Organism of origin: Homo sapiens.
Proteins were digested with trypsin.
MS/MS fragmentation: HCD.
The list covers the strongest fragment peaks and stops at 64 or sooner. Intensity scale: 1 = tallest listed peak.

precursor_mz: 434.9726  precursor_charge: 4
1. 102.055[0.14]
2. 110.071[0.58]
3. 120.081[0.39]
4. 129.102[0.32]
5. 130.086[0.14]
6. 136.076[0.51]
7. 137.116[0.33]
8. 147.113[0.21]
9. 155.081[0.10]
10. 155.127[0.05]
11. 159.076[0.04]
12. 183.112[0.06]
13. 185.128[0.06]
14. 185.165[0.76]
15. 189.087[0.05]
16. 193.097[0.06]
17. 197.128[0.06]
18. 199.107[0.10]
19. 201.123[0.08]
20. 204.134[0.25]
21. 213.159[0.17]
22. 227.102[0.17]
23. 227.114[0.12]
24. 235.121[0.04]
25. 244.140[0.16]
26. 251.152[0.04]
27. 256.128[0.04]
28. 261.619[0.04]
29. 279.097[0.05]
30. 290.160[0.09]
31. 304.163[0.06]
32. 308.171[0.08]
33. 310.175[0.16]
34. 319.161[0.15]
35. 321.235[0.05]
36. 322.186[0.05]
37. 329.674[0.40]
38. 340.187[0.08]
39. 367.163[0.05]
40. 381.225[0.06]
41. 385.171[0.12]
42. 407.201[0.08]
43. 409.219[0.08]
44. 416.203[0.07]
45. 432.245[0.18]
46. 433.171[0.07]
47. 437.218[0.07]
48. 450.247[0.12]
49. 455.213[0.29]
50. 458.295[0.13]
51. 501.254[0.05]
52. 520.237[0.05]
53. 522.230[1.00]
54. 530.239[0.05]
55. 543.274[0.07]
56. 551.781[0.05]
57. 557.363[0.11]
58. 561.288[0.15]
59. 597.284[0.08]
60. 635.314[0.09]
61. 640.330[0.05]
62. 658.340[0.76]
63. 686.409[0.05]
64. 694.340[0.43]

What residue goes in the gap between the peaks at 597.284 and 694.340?
Gap 97.056: proline (P), residue mass 97.053.

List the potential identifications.
SRYDITGLHPGTEYK - 0.99

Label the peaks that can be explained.
imm. E 102.055; imm. H 110.071; y1-18 129.102; y1-17 130.086; imm. Y 136.076; y1 147.113; b2-17 227.114; b2 244.140; int PGT 256.128; b4^2+ 261.619; int GLH 308.171; y2 310.175; int PGTE 385.171; b3 407.201; int TGLH 409.219; y7^2+ 416.203; y9^2+ 501.254; b4 522.230; y10^2+ 551.781; y5 597.284; b5 635.314; y6 694.340